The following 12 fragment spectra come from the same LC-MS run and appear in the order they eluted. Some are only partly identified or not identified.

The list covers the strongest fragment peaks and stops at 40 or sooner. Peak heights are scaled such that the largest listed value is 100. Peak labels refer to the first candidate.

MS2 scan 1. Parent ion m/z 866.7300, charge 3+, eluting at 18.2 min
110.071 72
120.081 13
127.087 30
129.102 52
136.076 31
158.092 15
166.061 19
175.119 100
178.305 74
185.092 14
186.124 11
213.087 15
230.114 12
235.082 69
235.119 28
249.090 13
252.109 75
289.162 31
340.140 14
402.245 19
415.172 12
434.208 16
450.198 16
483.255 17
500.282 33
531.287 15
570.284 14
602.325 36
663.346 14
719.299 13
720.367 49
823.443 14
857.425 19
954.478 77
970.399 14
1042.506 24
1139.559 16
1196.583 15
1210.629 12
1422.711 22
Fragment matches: none
Best candidate: unknown

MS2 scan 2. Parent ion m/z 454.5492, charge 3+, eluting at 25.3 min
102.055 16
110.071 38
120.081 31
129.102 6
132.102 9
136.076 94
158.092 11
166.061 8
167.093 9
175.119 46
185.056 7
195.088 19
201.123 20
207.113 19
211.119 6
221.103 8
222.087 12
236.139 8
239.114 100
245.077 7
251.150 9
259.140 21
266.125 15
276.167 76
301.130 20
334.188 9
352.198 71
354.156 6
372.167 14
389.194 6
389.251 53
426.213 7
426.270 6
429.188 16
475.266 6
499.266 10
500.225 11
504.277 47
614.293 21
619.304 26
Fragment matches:
mz,ion
175.119,y1 +R
276.167,y2 +T
389.251,y3 +I
504.277,y4 +D
619.304,y5 +D
239.114,b2 +TH
352.198,b3 +L
499.266,b4 +F
614.293,b5 +D
158.092,y1-NH3
259.140,y2-NH3
221.103,b2-H2O
334.188,b3-H2O
211.119,a2
245.077,internal-DE
251.150,internal-HL
102.055,immonium E
110.071,immonium H
120.081,immonium F
Best candidate: THLFDEDDITR (firm, 99%)

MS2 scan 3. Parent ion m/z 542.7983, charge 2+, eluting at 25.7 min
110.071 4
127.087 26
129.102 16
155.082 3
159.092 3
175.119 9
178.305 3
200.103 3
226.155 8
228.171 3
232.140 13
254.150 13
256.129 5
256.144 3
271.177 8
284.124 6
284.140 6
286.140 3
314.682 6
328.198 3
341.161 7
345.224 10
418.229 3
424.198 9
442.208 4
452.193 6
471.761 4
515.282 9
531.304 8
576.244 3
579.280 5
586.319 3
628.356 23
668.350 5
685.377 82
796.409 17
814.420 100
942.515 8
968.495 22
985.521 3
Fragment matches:
mz,ion
175.119,y1 +R
232.140,y2 +G
345.224,y3 +L
531.304,y4 +W
628.356,y5 +P
314.682,y5^2
685.377,y6 +G
814.420,y7 +E
985.521,y8 +K(+43.01)
271.177,b2 +VK(+43.01)
328.198,y3-NH3
668.350,y6-NH3
796.409,y7-H2O
968.495,y8-NH3
254.150,b2-NH3
418.229,b7-H2O^2
127.087,internal-GP-CO
155.082,internal-GP
256.144,internal-PW-CO
284.124,internal-EGP
284.140,internal-PW
341.161,internal-GPW
159.092,immonium W
Best candidate: VK(+43.01)EGPWLGR (tentative, 55%); alternatively (+43.01)-VKEGPWLGR (speculative, 30%)
The site of the modification is ambiguous.

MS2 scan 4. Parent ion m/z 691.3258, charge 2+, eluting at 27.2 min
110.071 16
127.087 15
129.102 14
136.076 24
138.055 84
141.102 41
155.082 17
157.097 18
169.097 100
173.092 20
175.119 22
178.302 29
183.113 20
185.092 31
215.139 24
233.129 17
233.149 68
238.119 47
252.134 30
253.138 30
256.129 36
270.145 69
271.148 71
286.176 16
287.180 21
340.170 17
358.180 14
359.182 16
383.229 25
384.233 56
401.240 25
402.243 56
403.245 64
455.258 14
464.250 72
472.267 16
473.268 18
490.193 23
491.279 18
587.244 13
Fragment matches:
mz,ion
464.250,y4
129.102,y1-H2O
155.082,b2-CH4SO
252.134,b3-CH4SO
136.076,immonium Y
Best candidate: AM(+15.99)PYDNPIPGYK (speculative, 35%); alternatively AMP(+15.99)YDNPIPGYK (speculative, 10%); alternatively AMPYDNP(+15.99)IPGYK (speculative, 10%)
The site of the modification is ambiguous.

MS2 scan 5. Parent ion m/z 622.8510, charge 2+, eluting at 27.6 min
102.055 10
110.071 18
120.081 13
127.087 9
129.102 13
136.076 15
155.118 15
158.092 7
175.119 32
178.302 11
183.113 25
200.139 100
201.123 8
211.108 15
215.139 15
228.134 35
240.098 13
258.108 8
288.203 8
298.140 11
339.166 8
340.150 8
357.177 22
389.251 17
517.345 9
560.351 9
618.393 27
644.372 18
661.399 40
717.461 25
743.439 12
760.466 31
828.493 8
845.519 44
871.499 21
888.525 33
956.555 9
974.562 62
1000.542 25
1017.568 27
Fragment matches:
mz,ion
175.119,y1 +R
288.203,y2 +L
389.251,y3 +T
560.351,y4 +K(+43.01)
661.399,y5 +T
760.466,y6 +V
888.525,y7 +Q
1017.568,y8 +E
228.134,b2 +NL
357.177,b3 +E
158.092,y1-NH3
644.372,y5-NH3
743.439,y6-NH3
871.499,y7-NH3
1000.542,y8-NH3
211.108,b2-NH3
339.166,b3-H2O
340.150,b3-NH3
200.139,a2
183.113,internal-VT-H2O
201.123,internal-VT
215.139,internal-TL
240.098,internal-EQ-H2O
258.108,internal-EQ
102.055,immonium E
Best candidate: NLEQVTK(+43.01)TLR (good, 90%)

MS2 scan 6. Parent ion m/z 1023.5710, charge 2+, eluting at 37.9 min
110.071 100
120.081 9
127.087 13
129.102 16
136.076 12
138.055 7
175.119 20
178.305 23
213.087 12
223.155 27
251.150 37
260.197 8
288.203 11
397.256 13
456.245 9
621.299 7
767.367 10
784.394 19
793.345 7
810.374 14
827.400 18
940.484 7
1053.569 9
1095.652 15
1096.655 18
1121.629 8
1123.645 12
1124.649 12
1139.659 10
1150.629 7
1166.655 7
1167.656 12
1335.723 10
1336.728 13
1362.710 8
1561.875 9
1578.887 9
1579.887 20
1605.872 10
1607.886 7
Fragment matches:
mz,ion
260.197,y2 +LK
397.256,y3 +H
827.400,b7
940.484,b8 +L
1053.569,b9 +L
1166.655,b10 +L
129.102,y1-H2O
810.374,b7-NH3
621.299,internal-PDTGLH
110.071,immonium H
Best candidate: RPK(+43.01)EGTDLLLPDTGLHLK (speculative, 35%)

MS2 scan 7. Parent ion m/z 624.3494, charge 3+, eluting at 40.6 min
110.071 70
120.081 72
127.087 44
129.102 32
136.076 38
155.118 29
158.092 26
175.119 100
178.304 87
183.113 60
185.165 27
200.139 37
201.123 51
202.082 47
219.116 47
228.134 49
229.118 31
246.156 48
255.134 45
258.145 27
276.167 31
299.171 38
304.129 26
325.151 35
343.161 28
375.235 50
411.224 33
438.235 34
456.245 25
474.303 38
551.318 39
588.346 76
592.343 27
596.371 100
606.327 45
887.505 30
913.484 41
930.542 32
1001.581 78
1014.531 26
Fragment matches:
mz,ion
175.119,y1 +R
276.167,y2 +T
375.235,y3 +V
474.303,y4 +V
588.346,y5 +N
228.134,b2 +QV
343.161,b3 +D
456.245,b4 +I
158.092,y1-NH3
913.484,y8-NH3
1014.531,y9-NH3
325.151,b3-H2O
438.235,b4-H2O
551.318,b5-H2O
200.139,a2
Best candidate: QVDILVTATGNK(+43.01)NVVTR (fair, 80%)

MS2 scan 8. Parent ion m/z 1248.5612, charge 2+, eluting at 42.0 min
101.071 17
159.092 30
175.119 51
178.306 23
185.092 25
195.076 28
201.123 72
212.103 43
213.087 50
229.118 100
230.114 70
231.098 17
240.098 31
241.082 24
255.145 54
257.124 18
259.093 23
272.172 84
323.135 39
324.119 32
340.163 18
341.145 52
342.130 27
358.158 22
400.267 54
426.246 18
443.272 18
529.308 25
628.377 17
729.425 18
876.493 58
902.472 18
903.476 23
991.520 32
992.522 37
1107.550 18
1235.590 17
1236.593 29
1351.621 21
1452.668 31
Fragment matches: none
Best candidate: not identified

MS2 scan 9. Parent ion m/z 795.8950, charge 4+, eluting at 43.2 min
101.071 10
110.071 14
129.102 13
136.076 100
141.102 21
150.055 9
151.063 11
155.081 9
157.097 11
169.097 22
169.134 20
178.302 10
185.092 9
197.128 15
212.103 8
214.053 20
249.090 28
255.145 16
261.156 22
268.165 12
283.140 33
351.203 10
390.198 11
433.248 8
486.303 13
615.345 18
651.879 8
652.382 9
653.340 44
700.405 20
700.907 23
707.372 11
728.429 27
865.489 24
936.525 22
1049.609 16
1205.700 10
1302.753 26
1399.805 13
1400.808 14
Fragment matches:
mz,ion
486.303,y4
615.345,y5 +E
728.429,y6 +L
865.489,y7 +H
433.248,y7^2
936.525,y8 +A
1049.609,y9 +L
1205.700,y11 +GV
1302.753,y12 +P
651.879,y12^2
1399.805,y13 +P
700.405,y13^2
249.090,b2 +TM(+15.99)
255.145,y2-NH3
185.092,b2-CH4SO
129.102,internal-GV-CO
155.081,internal-PG
157.097,internal-GV
212.103,internal-PN
351.203,internal-PPGV
101.071,immonium Q
110.071,immonium H
136.076,immonium Y
652.382,y12^2 13C
700.907,y13^2 13C
1400.808,y13 13C
Best candidate: TM(+15.99)LDQQTDPNNKYDTPPGVLAHLETLPR (good, 90%)

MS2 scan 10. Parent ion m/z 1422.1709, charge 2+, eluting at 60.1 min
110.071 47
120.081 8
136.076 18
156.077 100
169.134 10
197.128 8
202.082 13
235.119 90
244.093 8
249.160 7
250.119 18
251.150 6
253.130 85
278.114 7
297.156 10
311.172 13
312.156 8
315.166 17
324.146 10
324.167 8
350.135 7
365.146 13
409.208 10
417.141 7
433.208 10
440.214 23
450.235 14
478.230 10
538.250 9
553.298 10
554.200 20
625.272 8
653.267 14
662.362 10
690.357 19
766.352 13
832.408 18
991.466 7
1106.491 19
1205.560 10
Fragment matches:
mz,ion
156.077,y1 +H
253.130,y2 +P
324.167,y3 +A
315.166,b3 +LSN
478.230,b4 +Y
235.119,y2-H2O
297.156,b3-H2O
450.235,a4
169.134,internal-PV-CO
197.128,internal-PV
202.082,internal-SN
244.093,internal-NE
250.119,internal-NY-CO
251.150,internal-LH
278.114,internal-NY
311.172,internal-PVN
312.156,internal-DPV
324.146,internal-HW
350.135,internal-YEG
365.146,internal-SNY
417.141,internal-WDD
440.214,internal-PVNE
553.298,internal-PVNEL
554.200,internal-HWDD
690.357,internal-PVNELH
110.071,immonium H
120.081,immonium F
136.076,immonium Y
Best candidate: LSNYLDPVNELHWDDVIYEGFAPH (tentative, 50%)

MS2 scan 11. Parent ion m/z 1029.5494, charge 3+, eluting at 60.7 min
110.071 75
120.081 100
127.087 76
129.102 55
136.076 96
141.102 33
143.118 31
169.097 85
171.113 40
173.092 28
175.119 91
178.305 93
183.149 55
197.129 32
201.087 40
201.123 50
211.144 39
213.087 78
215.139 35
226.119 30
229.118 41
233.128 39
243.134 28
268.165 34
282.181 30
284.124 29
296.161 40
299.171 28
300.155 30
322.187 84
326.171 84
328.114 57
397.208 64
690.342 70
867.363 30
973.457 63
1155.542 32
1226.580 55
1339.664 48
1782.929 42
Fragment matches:
mz,ion
175.119,y1 +R
690.342,y6
973.457,y9 +PAD
201.087,b2 +EA
296.161,b3-H2O
173.092,a2
Best candidate: EALGLPAIDPDLVPLDKIELPADEELGSR picked at isotope +1 (tentative, 60%)

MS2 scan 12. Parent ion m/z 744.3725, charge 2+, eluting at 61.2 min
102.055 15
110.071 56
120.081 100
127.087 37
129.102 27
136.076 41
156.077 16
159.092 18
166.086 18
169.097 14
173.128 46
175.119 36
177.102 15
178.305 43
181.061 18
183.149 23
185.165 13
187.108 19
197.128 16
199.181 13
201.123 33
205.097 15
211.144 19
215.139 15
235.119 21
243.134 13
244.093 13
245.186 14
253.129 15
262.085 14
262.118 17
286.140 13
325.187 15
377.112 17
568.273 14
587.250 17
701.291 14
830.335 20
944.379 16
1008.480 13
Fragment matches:
mz,ion
245.186,y2 +LL
262.085,b2 +NM(+15.99)
377.112,b3 +D
587.250,b5 +PL
701.291,b6 +N
830.335,b7 +E
944.379,b8 +N
102.055,immonium E
Best candidate: NM(+15.99)DPLNENIVSLL (good, 85%)

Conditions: Origin (species): Scylla paramamosain. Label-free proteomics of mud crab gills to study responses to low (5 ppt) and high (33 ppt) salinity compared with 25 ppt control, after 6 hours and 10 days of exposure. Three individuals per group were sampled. Digestion enzyme: trypsin. How were the spectra acquired? On Orbitrap Fusion Lumos, using HCD.